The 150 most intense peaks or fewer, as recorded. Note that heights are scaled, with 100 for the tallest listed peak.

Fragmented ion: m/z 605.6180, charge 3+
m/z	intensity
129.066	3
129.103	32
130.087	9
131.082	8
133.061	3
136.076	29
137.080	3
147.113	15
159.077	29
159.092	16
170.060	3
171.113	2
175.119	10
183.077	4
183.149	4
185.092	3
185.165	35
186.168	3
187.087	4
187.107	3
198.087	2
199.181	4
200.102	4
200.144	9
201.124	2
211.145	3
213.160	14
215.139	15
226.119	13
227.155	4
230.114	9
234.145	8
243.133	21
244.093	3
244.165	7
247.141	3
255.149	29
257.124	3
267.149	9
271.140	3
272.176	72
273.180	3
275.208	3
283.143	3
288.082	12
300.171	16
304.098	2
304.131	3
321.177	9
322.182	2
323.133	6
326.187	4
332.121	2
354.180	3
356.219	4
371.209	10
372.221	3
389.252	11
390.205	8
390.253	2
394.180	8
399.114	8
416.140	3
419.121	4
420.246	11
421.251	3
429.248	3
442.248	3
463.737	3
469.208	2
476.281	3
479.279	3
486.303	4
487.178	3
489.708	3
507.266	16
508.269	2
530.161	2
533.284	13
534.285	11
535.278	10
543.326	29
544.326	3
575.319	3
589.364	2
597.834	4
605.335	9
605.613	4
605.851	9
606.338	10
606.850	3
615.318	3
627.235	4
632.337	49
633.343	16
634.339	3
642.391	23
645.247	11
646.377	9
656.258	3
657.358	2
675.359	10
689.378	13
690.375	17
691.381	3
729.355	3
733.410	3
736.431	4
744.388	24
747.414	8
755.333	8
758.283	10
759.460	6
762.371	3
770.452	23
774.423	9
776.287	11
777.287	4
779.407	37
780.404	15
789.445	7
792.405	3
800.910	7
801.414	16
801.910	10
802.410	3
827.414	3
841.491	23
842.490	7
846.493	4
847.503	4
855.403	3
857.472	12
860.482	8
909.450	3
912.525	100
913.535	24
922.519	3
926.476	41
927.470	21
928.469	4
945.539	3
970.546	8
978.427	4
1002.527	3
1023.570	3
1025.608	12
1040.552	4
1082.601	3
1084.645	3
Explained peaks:
147.113 y1 +K
275.208 y2 +K
389.252 y3 +N
575.319 y5 +AD
632.337 y6 +G
779.407 y7 +F
390.205 y7++
926.476 y8 +F
463.737 y8++
159.077 b2 +TG
230.114 b3 +A
645.247 b7
776.287 b8 +M
129.103 y1-H2O
130.087 y1-NH3
372.221 y3-NH3
909.450 y8-NH3
627.235 b7-H2O
758.283 b8-H2O
131.082 a2
244.093 int. GAD
257.124 int. GAQ
288.082 int. DGD
304.098 int. GDM
416.140 int. QDGD
419.121 int. DGDM
390.253 y3 13C
633.343 y6 13C
777.287 b8 13C
780.404 y7 13C
Ranked matches: {"TGAQDGDMIFFGADNKK": "99%"}
Modifications: none
Theoretical neutral mass: 1813.8305 Da
Mass error: +0.9 ppm
Intensity explained: 25%
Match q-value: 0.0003
Order not fixed by the main ion series: T1-G2, Q4-D7, A13-D14
Another precursor seems to contribute: WIAAQVGPTLR [z=2] - y1 175.119, b2 300.171, b3 371.209, b4 442.248, y4 486.303, y5 543.326, y6 642.391, y7 770.452, y8 841.491, y9 912.525, y10 1025.608

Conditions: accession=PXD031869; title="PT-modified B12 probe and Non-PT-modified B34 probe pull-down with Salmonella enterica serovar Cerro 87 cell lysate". Organism(s): Salmonella enterica subsp. enterica serovar Cerro. The sample: strain: Cerro 87; material: cell lysate pull-down; medium: LB; treatment: PT-modified DNA probe B12 pull-down. Digestion protease: trypsin. Instrument: Q Exactive.